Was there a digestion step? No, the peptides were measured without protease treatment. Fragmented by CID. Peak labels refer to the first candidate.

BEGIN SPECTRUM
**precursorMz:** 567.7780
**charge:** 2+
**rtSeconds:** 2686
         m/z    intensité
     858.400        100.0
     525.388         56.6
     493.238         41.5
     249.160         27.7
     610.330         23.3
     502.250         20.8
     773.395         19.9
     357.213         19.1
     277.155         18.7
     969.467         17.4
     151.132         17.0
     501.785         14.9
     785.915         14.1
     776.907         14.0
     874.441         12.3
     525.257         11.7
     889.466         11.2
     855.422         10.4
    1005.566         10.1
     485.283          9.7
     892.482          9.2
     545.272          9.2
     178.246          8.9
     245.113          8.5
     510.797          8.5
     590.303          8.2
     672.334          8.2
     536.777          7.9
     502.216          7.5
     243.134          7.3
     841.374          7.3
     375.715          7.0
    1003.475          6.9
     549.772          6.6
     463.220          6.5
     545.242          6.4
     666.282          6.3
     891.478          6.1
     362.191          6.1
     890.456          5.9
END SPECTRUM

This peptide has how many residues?
Length: 9 residues.

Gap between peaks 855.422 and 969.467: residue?
The interval measures 114.045 and matches asparagine (N), residue mass 114.043.

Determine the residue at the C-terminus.
F, phenylalanine.

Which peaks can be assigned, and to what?
  672.334 y(5)
  858.400 y(7) +GE
  277.155 b(2) +LY
  463.220 b(4) +GE
  855.422 b(7) +KTY
  969.467 b(8) +N
  841.374 y(7)-NH3
  249.160 a(2)

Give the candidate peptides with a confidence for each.
* LYGEKTYNF (confidence 0.99)